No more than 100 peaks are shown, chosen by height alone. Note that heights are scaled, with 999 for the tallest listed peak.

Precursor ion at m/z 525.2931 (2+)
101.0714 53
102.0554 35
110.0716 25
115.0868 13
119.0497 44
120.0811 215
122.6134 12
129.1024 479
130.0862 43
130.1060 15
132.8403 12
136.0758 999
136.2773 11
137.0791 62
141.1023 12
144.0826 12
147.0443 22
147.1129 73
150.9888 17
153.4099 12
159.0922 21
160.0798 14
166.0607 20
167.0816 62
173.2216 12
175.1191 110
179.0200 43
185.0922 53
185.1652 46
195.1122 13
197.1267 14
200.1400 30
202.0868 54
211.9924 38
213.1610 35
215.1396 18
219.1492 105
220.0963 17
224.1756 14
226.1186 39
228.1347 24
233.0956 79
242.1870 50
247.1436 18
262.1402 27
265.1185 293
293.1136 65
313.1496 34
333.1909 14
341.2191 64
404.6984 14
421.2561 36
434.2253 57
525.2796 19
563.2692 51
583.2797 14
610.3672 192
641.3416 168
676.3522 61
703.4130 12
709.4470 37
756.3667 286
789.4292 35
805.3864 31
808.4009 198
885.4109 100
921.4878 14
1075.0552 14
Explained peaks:
| m/z | ion |
|---|---|
| 147.1129 | y1 |
| 333.1909 | y2 |
| 583.2797 | y4 |
| 808.4009 | y6 |
| 404.6984 | y6++ |
| 921.4878 | y7 |
| 242.1870 | b2 |
| 129.1024 | y1-H2O |
| 130.0862 | y1-NH3 |
| 224.1756 | b2-H2O |
| 313.1496 | PQS internal |
| 101.0714 | immonium Q |
| 136.0758 | immonium Y |
| 159.0922 | immonium W |
| 130.1060 | y1-H2O M+1 |
| 137.0791 | immonium Y M+1 |
Possible peptides:
1. KLPQSYWK [high, 98%]
Elemental formula: C51H76N12O12
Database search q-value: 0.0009
Observed mass: 1048.572 Da

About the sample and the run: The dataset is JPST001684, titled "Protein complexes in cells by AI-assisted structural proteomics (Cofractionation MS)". Biological source: Bacillus subtilis subsp. subtilis str. 168. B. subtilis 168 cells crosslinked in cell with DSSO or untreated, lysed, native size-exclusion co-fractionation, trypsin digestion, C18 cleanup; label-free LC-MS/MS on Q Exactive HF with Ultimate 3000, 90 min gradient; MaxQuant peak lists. Proteolysis was carried out with trypsin.